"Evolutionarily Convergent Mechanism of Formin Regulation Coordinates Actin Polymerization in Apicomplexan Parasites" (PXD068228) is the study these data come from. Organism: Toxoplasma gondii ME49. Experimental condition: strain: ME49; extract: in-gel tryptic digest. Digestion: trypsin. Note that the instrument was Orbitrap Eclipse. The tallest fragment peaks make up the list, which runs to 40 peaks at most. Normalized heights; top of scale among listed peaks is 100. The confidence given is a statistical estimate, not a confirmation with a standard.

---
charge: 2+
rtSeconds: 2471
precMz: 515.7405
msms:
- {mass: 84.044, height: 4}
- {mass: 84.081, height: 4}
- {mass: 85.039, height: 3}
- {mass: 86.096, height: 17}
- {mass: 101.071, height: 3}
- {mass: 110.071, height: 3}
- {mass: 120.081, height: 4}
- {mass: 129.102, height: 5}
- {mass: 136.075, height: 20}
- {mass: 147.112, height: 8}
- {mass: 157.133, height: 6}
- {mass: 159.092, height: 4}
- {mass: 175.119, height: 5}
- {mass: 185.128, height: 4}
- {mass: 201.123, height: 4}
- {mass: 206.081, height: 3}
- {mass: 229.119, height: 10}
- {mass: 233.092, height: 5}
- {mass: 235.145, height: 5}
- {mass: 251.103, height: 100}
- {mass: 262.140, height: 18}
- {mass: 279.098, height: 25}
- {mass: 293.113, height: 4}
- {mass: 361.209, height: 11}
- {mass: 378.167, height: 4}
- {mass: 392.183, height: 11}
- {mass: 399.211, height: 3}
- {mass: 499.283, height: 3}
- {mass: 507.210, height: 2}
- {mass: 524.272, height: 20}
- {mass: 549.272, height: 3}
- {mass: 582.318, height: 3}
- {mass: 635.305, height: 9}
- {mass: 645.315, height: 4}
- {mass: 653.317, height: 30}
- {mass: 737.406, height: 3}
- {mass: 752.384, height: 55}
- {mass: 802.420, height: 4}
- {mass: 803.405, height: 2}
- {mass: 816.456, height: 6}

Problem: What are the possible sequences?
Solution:
- DYVEYVDK (almost certain)

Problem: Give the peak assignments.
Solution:
imm E-H2O: 84.04
imm K-NH3: 84.08
y1-H2O: 129.10
imm Y: 136.08
y1: 147.11
VE-CO internal: 201.12
VE internal: 229.12
a2: 251.10
y2: 262.14
b2: 279.10
EY internal: 293.11
y3: 361.21
b3: 378.17
YVE internal: 392.18
b4: 507.21
y4: 524.27
y5-H2O: 635.31
y5: 653.32
y6: 752.38